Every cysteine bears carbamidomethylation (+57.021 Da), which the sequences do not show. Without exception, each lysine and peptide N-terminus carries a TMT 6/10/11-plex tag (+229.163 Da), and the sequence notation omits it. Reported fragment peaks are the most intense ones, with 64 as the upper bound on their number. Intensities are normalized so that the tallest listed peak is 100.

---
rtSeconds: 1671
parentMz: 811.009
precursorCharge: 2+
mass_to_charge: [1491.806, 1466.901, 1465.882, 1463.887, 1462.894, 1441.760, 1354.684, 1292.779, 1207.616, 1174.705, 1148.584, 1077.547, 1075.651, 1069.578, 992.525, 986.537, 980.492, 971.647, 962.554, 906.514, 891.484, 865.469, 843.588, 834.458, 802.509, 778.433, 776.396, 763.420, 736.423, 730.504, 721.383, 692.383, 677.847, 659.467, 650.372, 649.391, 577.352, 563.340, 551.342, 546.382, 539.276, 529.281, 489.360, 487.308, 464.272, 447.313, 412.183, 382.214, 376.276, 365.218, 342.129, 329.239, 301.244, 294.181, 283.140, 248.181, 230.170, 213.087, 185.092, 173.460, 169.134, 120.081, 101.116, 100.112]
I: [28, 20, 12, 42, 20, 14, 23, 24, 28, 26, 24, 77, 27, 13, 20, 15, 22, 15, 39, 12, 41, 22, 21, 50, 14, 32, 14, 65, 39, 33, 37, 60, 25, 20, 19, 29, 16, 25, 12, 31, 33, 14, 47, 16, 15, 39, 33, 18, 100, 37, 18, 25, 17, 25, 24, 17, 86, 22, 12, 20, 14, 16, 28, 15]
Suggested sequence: VGTYQLAIVAK, near certain
Modifications: only the fixed ones; Formula: C70[13C]8H131N15[15N]2O19; Theoretical neutral mass: 1620.0016 Da; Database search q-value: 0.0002; Taxon: Homo sapiens; Measured neutral mass: 1620.003 Da
Ion assignments: {"whole tag": 230.170, "a_1": 301.244, "b_1": 329.239, "y_1": 376.276, "y_2": 447.313, "b_3": 487.308, "y_3": 546.382, "b_4": 650.372, "y_4": 659.467, "y_5": 730.504, "b_5": 778.433, "y_6": 843.588, "b_7": 962.554, "y_7": 971.647, "b_9": 1174.705, "y_10": 1292.779}

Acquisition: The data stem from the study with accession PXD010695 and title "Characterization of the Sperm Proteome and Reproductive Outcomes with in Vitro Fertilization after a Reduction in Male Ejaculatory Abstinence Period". The sample originates from Homo sapiens. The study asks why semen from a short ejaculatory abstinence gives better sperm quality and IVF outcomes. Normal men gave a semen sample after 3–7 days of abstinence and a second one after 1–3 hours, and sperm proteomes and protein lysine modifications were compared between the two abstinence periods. Sample conditions: material: sperm from semen; clinical group: normal. The protein sample was treated with trypsin for digestion. Fragmentation: HCD; instrument: Orbitrap Fusion.